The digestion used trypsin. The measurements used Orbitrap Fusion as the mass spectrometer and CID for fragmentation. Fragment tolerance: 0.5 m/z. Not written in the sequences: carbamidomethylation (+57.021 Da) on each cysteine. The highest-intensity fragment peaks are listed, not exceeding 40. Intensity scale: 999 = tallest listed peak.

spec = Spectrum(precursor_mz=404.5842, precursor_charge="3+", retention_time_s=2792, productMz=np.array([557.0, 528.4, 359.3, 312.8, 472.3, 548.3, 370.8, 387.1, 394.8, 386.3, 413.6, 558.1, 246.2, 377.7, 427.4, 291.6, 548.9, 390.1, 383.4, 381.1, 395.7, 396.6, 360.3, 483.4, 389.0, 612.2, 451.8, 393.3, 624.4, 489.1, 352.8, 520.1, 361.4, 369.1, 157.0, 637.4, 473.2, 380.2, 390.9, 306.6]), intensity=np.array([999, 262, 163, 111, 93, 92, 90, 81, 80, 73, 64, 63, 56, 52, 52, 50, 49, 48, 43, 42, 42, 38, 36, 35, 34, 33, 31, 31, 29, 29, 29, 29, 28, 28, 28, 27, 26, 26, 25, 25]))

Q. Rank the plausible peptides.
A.
#1 VGGRLEQLLAR, probability 99%

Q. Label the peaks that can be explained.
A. 246.2 is y2+, 359.3 is y3+, 360.3 is y3+ isotope, 370.8 is b7++, 427.4 is b8++, 472.3 is y4+, 473.2 is y4+ isotope, 483.4 is b5+, 528.4 is y9++, 548.3 is y10-H2O++ or y10-NH3++, 557.0 is y10++

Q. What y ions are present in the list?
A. y2, y3, y4, y9 and y10.